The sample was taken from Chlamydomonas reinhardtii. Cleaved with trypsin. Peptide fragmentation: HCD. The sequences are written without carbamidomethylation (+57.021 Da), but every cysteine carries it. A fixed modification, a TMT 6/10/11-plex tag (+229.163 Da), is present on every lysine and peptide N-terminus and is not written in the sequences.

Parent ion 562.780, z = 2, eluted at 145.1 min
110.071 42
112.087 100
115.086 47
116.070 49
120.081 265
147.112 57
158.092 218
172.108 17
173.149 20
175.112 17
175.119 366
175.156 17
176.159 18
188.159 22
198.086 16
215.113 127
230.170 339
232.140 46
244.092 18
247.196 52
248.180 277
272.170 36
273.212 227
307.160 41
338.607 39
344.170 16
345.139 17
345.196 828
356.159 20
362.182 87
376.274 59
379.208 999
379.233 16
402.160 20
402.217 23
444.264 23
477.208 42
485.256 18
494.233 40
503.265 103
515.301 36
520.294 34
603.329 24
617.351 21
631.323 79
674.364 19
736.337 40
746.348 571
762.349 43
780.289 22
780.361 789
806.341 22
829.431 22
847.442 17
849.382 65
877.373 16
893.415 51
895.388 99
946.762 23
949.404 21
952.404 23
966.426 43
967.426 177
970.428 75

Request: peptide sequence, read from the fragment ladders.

Precursor m/z 562.780, charge 2+, neutral mass 1123.545 Da.

y series | from C-terminus | start H2O + H+ (19.018):
y1 175.119: +156.101 = R
y2 232.140: +57.021 = G
y3 379.208: +147.068 = F
y4 494.233: +115.025 = D
y(n) 780.361: +286.128 = a gap (residues unknown)
Step from the final y ion to the whole peptide (MH+): 344.19 = D with the terminal +229.16

Start at 1.007 (a proton) and follow the b series from the N-terminus:
b1 345.196: +344.189 = D with the terminal +229.16
b2 402.217: +57.021 = G
b3 503.265: +101.048 = T
b4 631.323: +128.058 = Q
b5 746.348: +115.025 = D
b6 893.415: +147.067 = F
MH+ minus water minus the last b ion: 213.13 = perhaps G + R, or N + V (order unknown)

Match = DGTQDFGR, mass (calc.) = 1123.546 Da.

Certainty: 99%
Annotated peaks:
* 112.087 = Imm-R-NH3
* 120.081 = Imm-F
* 158.092 = y1-NH3
* 175.119 = y1
* 215.113 = y2-NH3
* 230.170 = cleaved tag
* 232.140 = y2
* 244.092 = internal QD
* 345.139 = internal TQD
* 345.196 = b1
* 379.208 = y3
* 402.160 = internal GTQD
* 402.217 = b2
* 477.208 = y4-NH3
* 485.256 = b3-H2O
* 494.233 = y4
* 503.265 = b3
* 603.329 = a4
* 631.323 = b4
* 746.348 = b5
* 762.349 = y7-H2O
* 780.361 = y7
* 893.415 = b6